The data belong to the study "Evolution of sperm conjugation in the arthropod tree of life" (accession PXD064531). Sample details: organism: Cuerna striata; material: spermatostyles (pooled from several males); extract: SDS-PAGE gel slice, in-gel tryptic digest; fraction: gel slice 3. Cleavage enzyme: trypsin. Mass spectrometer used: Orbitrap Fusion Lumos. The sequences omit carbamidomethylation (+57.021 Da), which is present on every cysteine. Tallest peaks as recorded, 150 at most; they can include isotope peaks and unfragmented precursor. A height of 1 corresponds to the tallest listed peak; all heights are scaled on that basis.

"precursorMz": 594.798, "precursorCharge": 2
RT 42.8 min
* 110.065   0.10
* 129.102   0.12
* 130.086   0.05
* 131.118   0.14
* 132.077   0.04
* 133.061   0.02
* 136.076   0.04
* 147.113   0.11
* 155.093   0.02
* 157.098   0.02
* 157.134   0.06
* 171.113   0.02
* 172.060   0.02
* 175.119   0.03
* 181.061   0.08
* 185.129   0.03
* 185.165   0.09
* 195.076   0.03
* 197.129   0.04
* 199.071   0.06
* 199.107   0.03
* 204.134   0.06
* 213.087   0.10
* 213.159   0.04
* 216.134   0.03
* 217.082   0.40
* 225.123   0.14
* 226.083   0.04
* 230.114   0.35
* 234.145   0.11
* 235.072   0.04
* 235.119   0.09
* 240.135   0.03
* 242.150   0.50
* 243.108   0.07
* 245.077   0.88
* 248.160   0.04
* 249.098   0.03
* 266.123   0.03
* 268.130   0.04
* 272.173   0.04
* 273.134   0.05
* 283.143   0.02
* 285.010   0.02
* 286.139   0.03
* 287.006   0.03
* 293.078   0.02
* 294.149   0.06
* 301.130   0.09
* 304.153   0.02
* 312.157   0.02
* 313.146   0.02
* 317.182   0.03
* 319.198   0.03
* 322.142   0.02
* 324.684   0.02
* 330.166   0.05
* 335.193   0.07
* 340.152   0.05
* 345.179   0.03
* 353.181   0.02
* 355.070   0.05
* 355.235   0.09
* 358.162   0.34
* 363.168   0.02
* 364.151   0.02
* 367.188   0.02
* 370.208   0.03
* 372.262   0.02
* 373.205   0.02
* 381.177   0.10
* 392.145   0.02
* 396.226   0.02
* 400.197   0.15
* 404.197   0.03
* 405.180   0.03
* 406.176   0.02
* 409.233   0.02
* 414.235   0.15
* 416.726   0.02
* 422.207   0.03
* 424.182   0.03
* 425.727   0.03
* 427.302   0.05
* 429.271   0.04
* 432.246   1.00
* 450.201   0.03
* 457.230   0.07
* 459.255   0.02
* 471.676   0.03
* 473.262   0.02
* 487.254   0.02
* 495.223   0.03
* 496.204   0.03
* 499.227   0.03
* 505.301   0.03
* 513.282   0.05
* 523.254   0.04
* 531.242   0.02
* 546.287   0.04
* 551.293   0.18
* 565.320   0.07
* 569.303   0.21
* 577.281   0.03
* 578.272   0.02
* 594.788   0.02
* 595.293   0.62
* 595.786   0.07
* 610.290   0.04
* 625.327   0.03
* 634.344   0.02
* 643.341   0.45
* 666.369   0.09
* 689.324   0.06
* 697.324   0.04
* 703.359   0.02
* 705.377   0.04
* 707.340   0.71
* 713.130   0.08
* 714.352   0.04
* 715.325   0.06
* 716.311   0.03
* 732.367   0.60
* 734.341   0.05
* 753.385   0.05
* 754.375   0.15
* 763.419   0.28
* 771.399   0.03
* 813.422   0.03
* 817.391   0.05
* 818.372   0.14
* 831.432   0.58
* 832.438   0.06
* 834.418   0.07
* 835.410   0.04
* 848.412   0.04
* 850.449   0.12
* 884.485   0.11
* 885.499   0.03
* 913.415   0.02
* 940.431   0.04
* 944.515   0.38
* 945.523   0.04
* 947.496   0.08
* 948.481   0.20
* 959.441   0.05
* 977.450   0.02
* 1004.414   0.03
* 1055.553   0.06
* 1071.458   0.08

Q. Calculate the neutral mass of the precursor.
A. Computed: 1187.581 Da. Method: (m/z − 1.00728) × 2.

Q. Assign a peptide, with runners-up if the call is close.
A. {"DELVYHPTSK": "99%"}

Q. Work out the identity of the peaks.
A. 432.25 = y4; 245.08 = b2; 732.37 = y6; 831.43 = y7; 217.08 = a2; 944.52 = y8; 358.16 = b3; 569.30 = y5; 551.29 = y5-18; 400.20 = internal VYH; 414.24 = y4-18; 129.10 = y1-18; 147.11 = y1; 234.15 = y2; 301.13 = internal YH; 185.17 = internal LV-28; 235.12 = internal HP; 457.23 = b4; 335.19 = y3; 832.44 = y7 iso1; 1055.55 = y9-18; 513.28 = internal LVYH; 340.15 = b3-18; 273.13 = internal YH-28; 130.09 = y1-17; 330.17 = a3; 268.13 = internal PTS-18; 136.08 = immonium Y; 714.35 = y6-18; 945.52 = y8 iso1; 213.16 = internal LV; 199.11 = internal PT; 813.42 = y7-18; 286.14 = internal PTS; 216.13 = y2-18; 499.23 = internal YHPT; 317.18 = y3-18; 171.11 = internal PT-28
Likely interfering peptide: LQLQPSTQM[Oxidation]K, 2+, precursor 595.32. Ions: 242.15 = b2; 294.15 = y2; 355.24 = b3; 422.21 = y3; 523.25 = y4; 610.29 = y5; 707.34 = y6; 948.48 = y8